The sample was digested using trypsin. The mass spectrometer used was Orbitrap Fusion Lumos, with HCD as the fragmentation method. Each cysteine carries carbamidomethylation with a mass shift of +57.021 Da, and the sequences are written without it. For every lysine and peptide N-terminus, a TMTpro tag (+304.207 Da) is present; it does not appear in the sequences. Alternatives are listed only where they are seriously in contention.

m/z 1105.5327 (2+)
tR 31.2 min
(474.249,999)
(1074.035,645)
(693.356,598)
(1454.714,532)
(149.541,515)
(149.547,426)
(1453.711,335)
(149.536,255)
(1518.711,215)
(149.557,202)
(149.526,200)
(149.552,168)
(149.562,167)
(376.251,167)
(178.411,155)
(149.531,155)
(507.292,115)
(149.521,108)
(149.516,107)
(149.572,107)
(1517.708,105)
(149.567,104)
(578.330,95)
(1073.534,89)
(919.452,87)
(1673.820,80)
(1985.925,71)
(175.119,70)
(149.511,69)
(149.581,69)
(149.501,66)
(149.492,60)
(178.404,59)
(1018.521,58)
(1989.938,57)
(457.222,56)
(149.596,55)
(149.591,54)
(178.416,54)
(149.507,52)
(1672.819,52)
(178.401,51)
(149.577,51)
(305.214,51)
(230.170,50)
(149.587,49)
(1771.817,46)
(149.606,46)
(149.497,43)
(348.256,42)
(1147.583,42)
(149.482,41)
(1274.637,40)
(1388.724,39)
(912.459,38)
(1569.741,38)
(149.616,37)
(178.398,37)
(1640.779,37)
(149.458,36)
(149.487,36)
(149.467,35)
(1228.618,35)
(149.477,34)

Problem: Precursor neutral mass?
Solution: Result 2209.051 Da; calc: (m/z − 1.00728) × 2.

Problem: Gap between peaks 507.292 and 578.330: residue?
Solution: The observed gap, 71.038, agrees with the residue mass of alanine (A), 71.037.

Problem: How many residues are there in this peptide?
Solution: It contains 17 residues.

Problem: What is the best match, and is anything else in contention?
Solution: AMADPEVQQIM[Oxidation]SDPAMR
Reliability: secure

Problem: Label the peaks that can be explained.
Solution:
175.119 → y1
305.214 → cleaved tag
348.256 → a1
376.251 → b1
457.222 → y4-NH3
474.249 → y4
507.292 → b2
578.330 → b3
693.356 → b4
919.452 → b6
1018.521 → b7
1073.534 → precursor-CH4SO++
1274.637 → b9
1453.711 → y13-CH4SO
1454.714 → y13-CH4SO isotope
1517.708 → y13
1672.819 → b13-CH4SO
1673.820 → b13-CH4SO isotope

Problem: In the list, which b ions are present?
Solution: b1, b2, b3, b4, b6, b7 and b9.